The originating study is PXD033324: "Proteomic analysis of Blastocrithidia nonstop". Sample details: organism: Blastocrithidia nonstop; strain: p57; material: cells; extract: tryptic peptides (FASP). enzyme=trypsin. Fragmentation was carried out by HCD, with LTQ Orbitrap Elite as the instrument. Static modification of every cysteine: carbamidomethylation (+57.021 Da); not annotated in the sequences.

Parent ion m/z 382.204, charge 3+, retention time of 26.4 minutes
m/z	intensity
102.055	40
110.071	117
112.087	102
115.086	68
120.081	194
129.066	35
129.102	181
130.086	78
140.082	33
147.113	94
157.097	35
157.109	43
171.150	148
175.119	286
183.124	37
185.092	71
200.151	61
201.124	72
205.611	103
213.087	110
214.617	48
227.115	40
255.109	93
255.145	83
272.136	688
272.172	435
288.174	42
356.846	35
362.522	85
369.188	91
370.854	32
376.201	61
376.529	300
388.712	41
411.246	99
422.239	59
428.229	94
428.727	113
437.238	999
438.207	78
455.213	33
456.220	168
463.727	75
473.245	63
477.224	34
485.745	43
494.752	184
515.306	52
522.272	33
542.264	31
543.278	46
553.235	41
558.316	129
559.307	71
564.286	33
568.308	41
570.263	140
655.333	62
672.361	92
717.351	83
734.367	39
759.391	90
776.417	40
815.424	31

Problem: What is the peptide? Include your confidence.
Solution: RDPSNFRPR 99%

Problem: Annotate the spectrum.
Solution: y1 at 175.119, y2 at 272.172, y4 2+ at 288.174, y6 at 776.417, y6 2+ at 388.712, y7 2+ at 437.238, y8 2+ at 494.752, b2 at 272.136, b3 at 369.188, b4 at 456.220, b5 at 570.263, b8 2+ at 485.745, y1-H2O at 157.109, y2-NH3 at 255.145, y3-NH3 at 411.246, y4-NH3 at 558.316, y5-NH3 at 672.361, y6-NH3 at 759.391, y7-H2O 2+ at 428.229, y7-NH3 2+ at 428.727, b2-NH3 at 255.109, b4-H2O at 438.207, b5-NH3 at 553.235, precursor-H2O 3+ at 376.201, precursor-NH3 3+ at 376.529, internal PS-CO at 157.097, internal PS at 185.092, internal DP at 213.087, imm(R-NH3) at 112.087, imm(F) at 120.081

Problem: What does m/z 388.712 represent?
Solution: The peak at m/z 388.712 comes from y6 2+, that is, the last 6 residues (SNFRPR), charge 2+.

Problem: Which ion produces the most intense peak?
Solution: It is y7 2+ at m/z 437.238: the last 7 residues (PSNFRPR), charge 2+.

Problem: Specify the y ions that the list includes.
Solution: y1, y2, y4, y6, y7 and y8.

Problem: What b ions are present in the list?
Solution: b2, b3, b4, b5 and b8.